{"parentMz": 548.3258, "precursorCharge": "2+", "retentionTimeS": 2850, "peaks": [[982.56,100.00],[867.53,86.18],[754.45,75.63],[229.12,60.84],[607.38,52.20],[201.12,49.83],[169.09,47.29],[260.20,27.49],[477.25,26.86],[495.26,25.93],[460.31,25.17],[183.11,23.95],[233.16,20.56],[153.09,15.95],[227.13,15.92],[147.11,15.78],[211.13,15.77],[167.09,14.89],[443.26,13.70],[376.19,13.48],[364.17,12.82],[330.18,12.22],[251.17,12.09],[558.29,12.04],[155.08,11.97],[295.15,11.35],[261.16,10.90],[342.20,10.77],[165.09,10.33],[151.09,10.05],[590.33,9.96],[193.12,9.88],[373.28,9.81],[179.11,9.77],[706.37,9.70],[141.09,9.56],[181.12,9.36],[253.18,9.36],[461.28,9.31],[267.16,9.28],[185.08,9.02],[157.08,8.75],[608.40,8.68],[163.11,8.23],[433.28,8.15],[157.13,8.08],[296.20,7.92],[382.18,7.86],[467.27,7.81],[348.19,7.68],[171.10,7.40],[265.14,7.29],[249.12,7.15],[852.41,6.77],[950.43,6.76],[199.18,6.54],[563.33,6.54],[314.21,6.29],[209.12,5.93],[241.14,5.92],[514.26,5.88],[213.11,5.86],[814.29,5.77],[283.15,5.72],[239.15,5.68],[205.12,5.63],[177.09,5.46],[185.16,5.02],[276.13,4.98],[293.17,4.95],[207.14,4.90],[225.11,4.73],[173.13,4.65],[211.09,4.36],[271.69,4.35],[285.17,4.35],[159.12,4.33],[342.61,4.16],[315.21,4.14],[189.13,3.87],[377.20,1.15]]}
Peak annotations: 147.11 -> y_1, 260.20 -> y_2, 373.28 -> y_3, 460.31 -> y_4, 607.38 -> y_5, 754.45 -> y_6, 867.53 -> y_7, 982.56 -> y_8, 229.12 -> b_2, 342.20 -> b_3, 201.12 -> a_2, 314.21 -> a_3, 233.16 -> internal LF-CO, 261.16 -> internal LF, 295.15 -> internal FF, 330.18 -> internal FSL-H2O, 348.19 -> internal FSL, 364.17 -> internal FFS-H2O, 376.19 -> internal DLF, 382.18 -> internal FFS, 461.28 -> internal FSLI, 495.26 -> internal LFFS
Peptide call: IDLFFSLIK (prob. 99%)
Mods: none
Calculated mass: 1094.6376 Da
Cleavages seen: 8 of 8
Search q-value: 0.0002
Measured neutral mass: 1094.637 Da

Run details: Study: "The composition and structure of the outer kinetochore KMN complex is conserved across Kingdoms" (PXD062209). Material from Arabidopsis thaliana was analysed. Experimental condition: material: cell suspension culture; extract: GSrhino affinity purification, on-bead digest. Protein digestion was performed with trypsin. Which instrument? Q Exactive.